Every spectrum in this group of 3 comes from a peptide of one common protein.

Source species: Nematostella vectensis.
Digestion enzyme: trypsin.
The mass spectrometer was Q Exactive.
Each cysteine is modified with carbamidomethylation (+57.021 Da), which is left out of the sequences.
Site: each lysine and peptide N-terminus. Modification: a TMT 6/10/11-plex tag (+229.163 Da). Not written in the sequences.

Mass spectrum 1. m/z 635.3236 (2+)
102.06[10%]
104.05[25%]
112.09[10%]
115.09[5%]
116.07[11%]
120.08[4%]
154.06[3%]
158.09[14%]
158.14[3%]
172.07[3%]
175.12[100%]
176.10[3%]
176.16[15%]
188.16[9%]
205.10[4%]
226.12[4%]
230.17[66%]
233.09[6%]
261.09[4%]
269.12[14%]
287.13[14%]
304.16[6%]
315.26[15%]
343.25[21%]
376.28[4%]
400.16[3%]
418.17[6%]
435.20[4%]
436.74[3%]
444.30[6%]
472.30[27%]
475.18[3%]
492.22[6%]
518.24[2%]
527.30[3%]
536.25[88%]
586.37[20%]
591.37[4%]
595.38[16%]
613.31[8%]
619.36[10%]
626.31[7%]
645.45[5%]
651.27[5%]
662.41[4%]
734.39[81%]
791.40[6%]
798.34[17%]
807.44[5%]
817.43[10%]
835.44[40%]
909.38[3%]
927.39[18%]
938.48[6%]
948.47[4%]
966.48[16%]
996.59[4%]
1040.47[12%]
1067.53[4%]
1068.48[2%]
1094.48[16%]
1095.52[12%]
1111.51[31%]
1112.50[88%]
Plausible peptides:
- LEFDTMER, probability 0.99
Identified fragments: 102.06: E immonium | 104.05: M immonium | 112.09: R-NH3 immonium | 120.08: F immonium | 158.09: y1-NH3 | 175.12: y1 | 205.10: int TM-CO | 230.17: tag ion | 233.09: int TM | 261.09: int ME | 287.13: y2-NH3 | 304.16: y2 | 315.26: a1 | 343.25: b1 | 418.17: y3-NH3 | 435.20: y3 | 444.30: a2 | 472.30: b2 | 518.24: y4-H2O | 536.25: y4 | 591.37: a3 | 619.36: b3 | 626.31: prec-H2O 2+ | 651.27: y5 | 734.39: b4 | 798.34: y6 | 807.44: a5 | 817.43: b5-H2O | 835.44: b5 | 909.38: y7-H2O | 927.39: y7 | 938.48: a6 | 948.47: b6-H2O | 966.48: b6 | 1067.53: a7 | 1095.52: b7

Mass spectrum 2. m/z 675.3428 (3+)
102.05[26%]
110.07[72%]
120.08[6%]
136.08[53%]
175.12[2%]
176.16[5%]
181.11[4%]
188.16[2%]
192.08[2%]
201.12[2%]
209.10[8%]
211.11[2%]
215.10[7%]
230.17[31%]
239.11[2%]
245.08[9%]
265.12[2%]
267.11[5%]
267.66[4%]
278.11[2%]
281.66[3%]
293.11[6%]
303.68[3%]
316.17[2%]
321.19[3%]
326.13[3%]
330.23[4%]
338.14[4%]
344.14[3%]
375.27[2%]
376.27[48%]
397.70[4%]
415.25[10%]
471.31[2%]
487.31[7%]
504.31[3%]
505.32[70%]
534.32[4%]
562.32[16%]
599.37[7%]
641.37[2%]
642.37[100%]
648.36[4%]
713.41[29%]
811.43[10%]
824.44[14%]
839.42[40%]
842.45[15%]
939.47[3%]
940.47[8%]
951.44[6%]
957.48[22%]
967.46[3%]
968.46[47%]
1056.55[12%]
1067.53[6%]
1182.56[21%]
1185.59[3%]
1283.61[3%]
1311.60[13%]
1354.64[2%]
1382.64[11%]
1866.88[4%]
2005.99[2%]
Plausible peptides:
- QGFNYEVDEAHEK, probability 0.99
Identified fragments: 102.05: E immonium | 110.07: H immonium | 120.08: F immonium | 136.08: Y immonium | 181.11: int AH-CO | 209.10: int AH | 215.10: int VD | 230.17: tag ion | 239.11: int HE-CO | 245.08: int DE | 265.12: int YE-CO | 267.11: int HE | 278.11: int NY | 293.11: int YE | 326.13: int EVD-H2O | 330.23: a1 | 338.14: int EAH | 344.14: int EVD | 376.27: y1 | 415.25: b2 | 487.31: y2-H2O | 505.32: y2 | 534.32: a3 | 562.32: b3 | 642.37: y3 | 713.41: y4 | 811.43: a5 | 824.44: y5-H2O | 839.42: b5 | 842.45: y5 | 939.47: y6-H2O | 940.47: a6 | 951.44: b6-NH3 | 957.48: y6 | 968.46: b6 | 1056.55: y7 | 1067.53: b7 | 1182.56: b8 | 1185.59: y8 | 1283.61: a9 | 1311.60: b9 | 1354.64: a10 | 1382.64: b10

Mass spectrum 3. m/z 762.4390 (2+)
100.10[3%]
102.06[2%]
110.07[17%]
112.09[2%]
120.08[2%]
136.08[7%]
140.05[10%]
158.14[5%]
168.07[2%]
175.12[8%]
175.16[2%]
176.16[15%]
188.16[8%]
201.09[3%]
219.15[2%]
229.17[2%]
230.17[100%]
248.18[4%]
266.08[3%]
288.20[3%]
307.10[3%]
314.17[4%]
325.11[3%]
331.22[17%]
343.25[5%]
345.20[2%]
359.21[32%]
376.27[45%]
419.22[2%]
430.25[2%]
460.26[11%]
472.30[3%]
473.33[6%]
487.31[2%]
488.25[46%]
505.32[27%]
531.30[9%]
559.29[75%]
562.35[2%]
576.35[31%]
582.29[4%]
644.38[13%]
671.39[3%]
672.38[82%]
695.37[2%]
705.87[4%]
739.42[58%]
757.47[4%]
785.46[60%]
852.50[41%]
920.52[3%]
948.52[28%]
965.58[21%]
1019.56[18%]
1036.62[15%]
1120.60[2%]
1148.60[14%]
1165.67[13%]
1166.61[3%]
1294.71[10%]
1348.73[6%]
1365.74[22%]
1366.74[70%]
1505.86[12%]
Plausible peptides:
- EEAIIYAEK, probability 0.99
Identified fragments: 102.06: E immonium | 136.08: Y immonium | 201.09: int EA | 230.17: tag ion | 314.17: int EAI | 331.22: a1 | 359.21: b1 | 376.27: y1 | 460.26: a2 | 487.31: y2-H2O | 488.25: b2 | 505.32: y2 | 531.30: a3 | 559.29: b3 | 576.35: y3 | 644.38: a4 | 672.38: b4 | 739.42: y4 | 757.47: a5 | 785.46: b5 | 852.50: y5 | 920.52: a6 | 948.52: b6 | 965.58: y6 | 1019.56: b7 | 1036.62: y7 | 1120.60: a8 | 1148.60: b8 | 1165.67: y8

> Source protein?
NADH dehydrogenase [ubiquinone] iron-sulfur protein 4, mitochondrial (NEMVEDRAFT_v1g236104, A7SYP5).

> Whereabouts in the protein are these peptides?
LEFDTMER (92-99), EEAIIYAEK (125-133), QGFNYEVDEAHEK (134-146).

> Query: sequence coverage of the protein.
covered=30; length=168 residues; coverage=18%